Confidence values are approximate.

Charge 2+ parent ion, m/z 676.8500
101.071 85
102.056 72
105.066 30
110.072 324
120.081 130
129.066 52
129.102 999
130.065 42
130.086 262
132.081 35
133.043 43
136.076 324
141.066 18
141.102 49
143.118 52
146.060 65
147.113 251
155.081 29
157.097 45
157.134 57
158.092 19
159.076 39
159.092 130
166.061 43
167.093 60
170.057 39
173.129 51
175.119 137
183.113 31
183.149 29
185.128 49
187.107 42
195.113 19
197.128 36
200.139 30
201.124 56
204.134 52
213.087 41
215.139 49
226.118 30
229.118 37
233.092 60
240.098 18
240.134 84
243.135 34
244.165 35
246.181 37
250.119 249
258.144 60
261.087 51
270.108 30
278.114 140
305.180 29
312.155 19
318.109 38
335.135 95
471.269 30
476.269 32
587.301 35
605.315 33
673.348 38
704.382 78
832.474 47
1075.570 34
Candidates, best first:
#1 NYGWKVEETVK | 90%
Mods: none | Calculated monoisotopic mass: 1351.6772 Da | Precursor error: +6.1 ppm | Explained intensity: 56% | Cleavages seen: 8 of 10 | Protein match: Thioredoxin reductase 1, cytoplasmic (TXNRD1, Q16881) | Protein positions: 235-245 | Organism: Homo sapiens | Measured neutral mass: 1351.685 Da | Residues the ladder does not order: N1-Y2, E8-T9
Fragment annotation: 147.113 [y1], 246.181 [y2], 476.269 [y4], 605.315 [y5], 704.382 [y6], 832.474 [y7], 1075.570 [y9], 278.114 [b2], 335.135 [b3], 129.102 [y1-18], 130.086 [y1-17], 587.301 [y5-18], 261.087 [b2-17], 318.109 [b3-17], 250.119 [a2], 471.269 [internal GWKV], 102.056 [E immonium], 136.076 [Y immonium], 159.092 [W immonium]

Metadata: The sample analysed here came from Homo sapiens. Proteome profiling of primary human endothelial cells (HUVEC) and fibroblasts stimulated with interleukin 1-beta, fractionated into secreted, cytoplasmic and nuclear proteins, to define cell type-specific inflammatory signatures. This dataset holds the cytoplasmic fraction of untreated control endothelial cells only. Conditions of this sample: strain: HUVEC (primary human umbilical vein endothelial cells); material: endothelial cells; extract: cytoplasmic protein fraction; treatment: untreated control; method: Q Exactive, data-dependent acquisition, label-free. Protease: trypsin. MS2 fragmentation method: HCD.